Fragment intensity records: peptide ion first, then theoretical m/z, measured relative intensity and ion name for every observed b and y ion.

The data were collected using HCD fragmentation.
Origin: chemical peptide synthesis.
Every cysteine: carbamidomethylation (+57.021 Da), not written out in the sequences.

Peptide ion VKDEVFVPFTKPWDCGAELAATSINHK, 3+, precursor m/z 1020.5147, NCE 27
147.113:12.16 = y1
228.171:9.35 = b2
284.172:10.85 = y2
343.198:15.92 = b3
472.240:15.42 = b4
571.309:19.02 = b5
598.331:7.78 = y5
699.378:9.47 = y6
718.377:42.53 = b6
770.416:11.91 = y7
817.445:69.43 = b7
841.453:19.76 = y8
844.938:5.26 = b14²⁺
885.417:15.55 = y16²⁺
949.465:9.32 = y17²⁺
954.537:13.37 = y9
1083.579:5.26 = y10
1110.046:4.55 = b19²⁺
1122.049:100.00 = y20²⁺
1171.583:18.73 = y21²⁺
1245.118:28.12 = y22²⁺
1359.173:5.21 = y24²⁺
1371.669:18.77 = y13
1388.686:8.48 = b25²⁺
1416.687:7.59 = y25²⁺
1769.828:19.43 = y16

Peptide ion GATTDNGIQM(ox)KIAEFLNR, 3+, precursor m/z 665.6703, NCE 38
129.066:15.21 = b2
175.119:23.83 = y1
230.114:12.18 = b3
289.162:10.91 = y2
402.246:10.78 = y3
495.790:1.82 = y8²⁺
549.314:30.93 = y4
569.308:1.84 = y9²⁺
678.357:29.17 = y5
718.390:6.45 = y12²⁺
749.394:100.00 = y6
775.411:2.58 = y13²⁺
832.925:2.68 = y14²⁺
862.478:59.13 = y7
883.449:5.99 = y15²⁺
990.573:30.54 = y8
1137.609:4.85 = y9
1265.667:2.96 = y10

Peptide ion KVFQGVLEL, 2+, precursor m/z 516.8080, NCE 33
132.102:92.68 = y1
228.171:4.19 = b2
252.152:1.55 = b4²⁺
261.145:13.50 = y2
280.663:5.05 = b5²⁺
374.229:6.50 = y3
375.239:8.17 = b3
503.298:10.44 = b4
560.319:35.47 = b5
658.377:2.15 = y6
659.388:100.00 = b6
772.472:68.65 = b7
901.514:35.35 = b8

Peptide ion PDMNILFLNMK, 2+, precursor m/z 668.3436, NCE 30
147.113:24.29 = y1
213.087:74.76 = b2
278.153:12.96 = y2
344.127:16.25 = b3
392.196:30.49 = y3
458.170:58.84 = b4
505.280:28.27 = y4
571.254:30.79 = b5
652.349:49.88 = y5
765.433:100.00 = y6
831.407:5.66 = b7
878.517:28.05 = y7
992.560:31.01 = y8
1123.600:40.87 = y9
1238.627:39.89 = y10

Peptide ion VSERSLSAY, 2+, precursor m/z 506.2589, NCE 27
182.081:100.00 = y1
187.108:7.56 = b2
253.118:37.13 = y2
280.145:0.24 = b5²⁺
336.687:0.89 = b6²⁺
340.150:5.63 = y3
348.687:0.27 = y6²⁺
380.203:3.98 = b7²⁺
415.722:3.98 = b8²⁺
453.234:0.32 = y4
456.725:0.79 = y8²⁺
472.251:3.06 = b4
540.266:0.18 = y5
559.283:3.23 = b5
672.367:22.19 = b6
696.367:3.77 = y6
759.400:46.70 = b7
825.410:15.41 = y7
830.437:73.68 = b8
912.442:29.39 = y8

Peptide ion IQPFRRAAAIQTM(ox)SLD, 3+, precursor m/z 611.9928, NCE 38
134.045:42.70 = y1
242.150:28.15 = b2
247.129:23.38 = y2
506.296:25.76 = b9²⁺
562.838:69.73 = b10²⁺
626.867:100.00 = b11²⁺
677.391:48.05 = b12²⁺
750.909:26.56 = b13²⁺
794.425:15.42 = b14²⁺

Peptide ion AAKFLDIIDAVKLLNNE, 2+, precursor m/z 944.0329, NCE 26
143.081:2.28 = b2
148.060:3.04 = y1
262.103:27.51 = y2
271.176:35.74 = b3
376.146:45.43 = y3
418.245:73.68 = b4
489.230:23.72 = y4
531.329:73.10 = b5
602.314:23.74 = y5
643.379:2.55 = b12²⁺
646.356:79.98 = b6
699.921:16.27 = b13²⁺
730.409:100.00 = y6
756.463:16.63 = b14²⁺
759.440:83.84 = b7
813.485:25.56 = b15²⁺
829.478:29.88 = y7
870.506:27.05 = b16²⁺
872.524:54.88 = b8
872.996:40.33 = y15²⁺
900.515:49.00 = y8
908.514:3.70 = y16²⁺
987.551:34.86 = b9
1015.542:80.76 = y9
1058.588:22.17 = b10
1128.626:93.12 = y10
1157.656:58.74 = b11
1241.710:44.46 = y11
1285.751:14.82 = b12
1356.737:56.84 = y12
1398.836:20.67 = b13
1469.821:41.92 = y13
1511.920:38.16 = b14
1616.889:30.32 = y14
1625.963:5.89 = b15

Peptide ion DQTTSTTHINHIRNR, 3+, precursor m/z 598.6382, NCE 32
175.119:1.98 = y1
244.093:22.22 = b2
289.162:0.38 = y2
345.140:3.48 = b3
348.207:0.99 = y5²⁺
405.228:1.68 = y6²⁺
445.263:0.26 = y3
461.770:2.47 = y7²⁺
530.300:5.55 = y8²⁺
580.823:8.72 = y9²⁺
631.347:13.49 = y10²⁺
674.863:38.53 = y11²⁺
725.387:56.10 = y12²⁺
775.911:100.00 = y13²⁺
809.449:0.46 = y6
839.940:0.41 = y14²⁺

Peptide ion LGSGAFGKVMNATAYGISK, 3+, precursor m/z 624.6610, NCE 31
147.113:20.63 = y1
171.113:65.92 = b2
234.145:53.17 = y2
258.145:19.82 = b3
284.160:3.64 = y5²⁺
315.166:4.97 = b4
347.229:8.07 = y3
370.203:4.78 = y7²⁺
386.203:10.53 = b5
404.250:37.77 = y4
531.774:2.07 = b11²⁺
533.272:7.12 = b6
567.314:48.54 = y5
590.293:3.22 = b7
638.351:52.34 = y6
641.845:13.02 = y12²⁺
653.335:2.58 = b14²⁺
670.356:40.26 = y13²⁺
718.388:9.00 = b8
739.398:61.82 = y7
743.890:61.52 = y14²⁺
779.408:24.41 = y15²⁺
807.919:34.99 = y16²⁺
810.436:31.20 = y8
817.457:15.03 = b9
851.435:53.32 = y17²⁺
879.946:100.00 = y18²⁺
924.479:33.01 = y9
948.497:7.68 = b10
1055.519:32.67 = y10
1154.587:23.71 = y11
1282.682:3.97 = y12
1339.704:7.45 = y13

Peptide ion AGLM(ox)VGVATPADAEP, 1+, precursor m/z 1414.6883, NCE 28
242.150:5.51 = b3
389.185:27.59 = b4
488.254:27.51 = b5
545.275:33.74 = b6
599.267:93.65 = y6
644.344:69.97 = b7
700.315:43.55 = y7
715.381:49.93 = b8
816.428:100.00 = b9
927.442:14.01 = y10
984.518:12.27 = b11
1099.545:13.13 = b12
1170.582:19.75 = b13
1299.625:36.55 = b14

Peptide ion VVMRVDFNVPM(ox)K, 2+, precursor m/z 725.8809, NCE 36
147.113:21.31 = y1
199.144:6.60 = b2
294.148:19.37 = y2
391.201:61.38 = y3
481.250:6.90 = b8²⁺
486.286:6.72 = b4
490.269:1.99 = y4
530.784:1.33 = b9²⁺
585.354:1.54 = b5
700.381:36.33 = b6
847.449:17.30 = b7
961.492:100.00 = b8
1060.561:62.35 = b9

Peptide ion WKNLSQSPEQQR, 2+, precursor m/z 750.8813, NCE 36
175.119:12.13 = y1
303.178:5.50 = y2
315.182:15.69 = b2
429.224:21.88 = b3
431.236:14.76 = y3
471.246:1.48 = b8²⁺
542.309:4.12 = b4
657.331:39.72 = y5
657.842:9.88 = y11²⁺
744.363:39.43 = y6
872.422:22.49 = y7
959.454:83.79 = y8
1072.538:43.70 = y9
1186.581:100.00 = y10
1314.676:1.91 = y11
1326.644:2.52 = b11